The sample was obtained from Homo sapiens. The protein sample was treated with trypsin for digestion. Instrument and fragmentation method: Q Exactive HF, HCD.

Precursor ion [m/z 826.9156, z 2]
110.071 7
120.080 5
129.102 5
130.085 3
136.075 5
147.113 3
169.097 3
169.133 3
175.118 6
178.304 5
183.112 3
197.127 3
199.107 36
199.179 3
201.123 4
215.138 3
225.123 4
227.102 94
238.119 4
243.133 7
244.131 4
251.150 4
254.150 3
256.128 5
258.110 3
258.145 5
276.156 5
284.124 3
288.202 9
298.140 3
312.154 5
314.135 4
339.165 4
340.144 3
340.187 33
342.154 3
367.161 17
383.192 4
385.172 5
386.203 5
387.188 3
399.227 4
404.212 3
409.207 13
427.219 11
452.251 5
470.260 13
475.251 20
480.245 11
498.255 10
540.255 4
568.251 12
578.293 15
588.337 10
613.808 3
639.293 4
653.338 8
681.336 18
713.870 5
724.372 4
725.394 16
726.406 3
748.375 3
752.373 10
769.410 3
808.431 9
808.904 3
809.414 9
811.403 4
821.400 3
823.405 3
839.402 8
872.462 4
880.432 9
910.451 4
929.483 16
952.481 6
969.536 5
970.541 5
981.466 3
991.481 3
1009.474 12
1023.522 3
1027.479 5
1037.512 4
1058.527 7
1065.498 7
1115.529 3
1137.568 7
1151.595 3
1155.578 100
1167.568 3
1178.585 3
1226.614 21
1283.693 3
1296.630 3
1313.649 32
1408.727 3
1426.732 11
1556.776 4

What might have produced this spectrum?
PELSAPEGFHIAQEK
Confidence: 99%
Could also be: none in contention

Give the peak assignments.
y1	147.113
y2	276.156
y3	404.212
y4	475.251
y5	588.337
y6	725.394
y7	872.462
y8	929.483
y9	1058.527
y10	1155.578
y10++	578.293
y11	1226.614
y11++	613.808
y12	1313.649
y13	1426.732
y13++	713.870
b2	227.102
b3	340.187
b4	427.219
b5	498.255
b10	1065.498
b11	1178.585
y1-H2O	129.102
y1-NH3	130.085
y2-H2O	258.145
y3-H2O	386.203
y3-NH3	387.188
y10-H2O	1137.568
y12-NH3	1296.630
y13-H2O	1408.727
b4-H2O	409.207
b5-H2O	480.245
a2	199.107
a4	399.227
a5	470.260
int. AP	169.097
int. LS-H2O	183.112
int. LS	201.123
int. EL-CO	215.138
int. EL-H2O	225.123
int. SAP-H2O	238.119
int. EL	243.133
int. HI	251.150
int. SAP	256.128
int. QE	258.110
int. PEG	284.124
int. APE	298.140
int. GFH	342.154
int. SAPE	385.172
int. PEGFH	568.251
int. PEGFHI	681.336
imm(H)	110.071
imm(F)	120.080

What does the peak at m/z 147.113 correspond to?
The peak at m/z 147.113 belongs to y1, i.e. the last residue (K), charge 1+.

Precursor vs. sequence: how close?
Since the calculated m/z is 826.9176, the error works out to -2.4 ppm.

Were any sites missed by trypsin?
Zero missed sites.